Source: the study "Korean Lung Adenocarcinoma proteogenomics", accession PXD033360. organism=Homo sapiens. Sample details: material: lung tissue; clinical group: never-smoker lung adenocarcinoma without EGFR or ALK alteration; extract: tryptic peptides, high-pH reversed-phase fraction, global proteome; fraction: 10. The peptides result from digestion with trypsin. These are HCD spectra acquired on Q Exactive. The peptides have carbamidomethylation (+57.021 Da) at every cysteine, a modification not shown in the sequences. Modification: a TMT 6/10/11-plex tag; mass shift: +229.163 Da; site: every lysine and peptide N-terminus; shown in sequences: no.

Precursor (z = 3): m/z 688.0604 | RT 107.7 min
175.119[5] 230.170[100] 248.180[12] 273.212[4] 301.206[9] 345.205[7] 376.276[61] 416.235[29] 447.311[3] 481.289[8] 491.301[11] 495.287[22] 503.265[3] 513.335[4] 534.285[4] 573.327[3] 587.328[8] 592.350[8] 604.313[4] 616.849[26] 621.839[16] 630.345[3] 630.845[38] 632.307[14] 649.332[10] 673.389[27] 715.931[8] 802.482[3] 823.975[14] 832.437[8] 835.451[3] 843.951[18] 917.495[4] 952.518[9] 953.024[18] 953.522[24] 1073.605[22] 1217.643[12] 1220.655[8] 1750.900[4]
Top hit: ADSEKPSSIPTDK
Conf.: confident, 99%
Next best: none in contention
Mods: only the fixed ones
Mass error: +1.5 ppm
Share of listed intensity explained: 67%
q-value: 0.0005
Source protein: Procollagen-lysine,2-oxoglutarate 5-dioxygenase 2 (PLOD2, O00469)
Protein positions: 26-38
Protein's organism: Homo sapiens
Observed mass: 2061.159 Da
Peptide ends: one end was not made by the enzyme
Order not fixed by the main ion series: P6-S7
Peaks accounted for: 376.276: y1, 491.301: y2, 592.350: y3, 345.205: y4^2, 802.482: y5, 1073.605: y8, 715.931: y9^2, 823.975: y11^2, 301.206: b1, 416.235: b2, 503.265: b3, 632.307: b4, 495.287: b5^2, 587.328: b7^2, 630.845: b8^2, 843.951: b12^2, 621.839: b8-H2O^2, 273.212: a1, 604.313: a4, 230.170: cleaved tag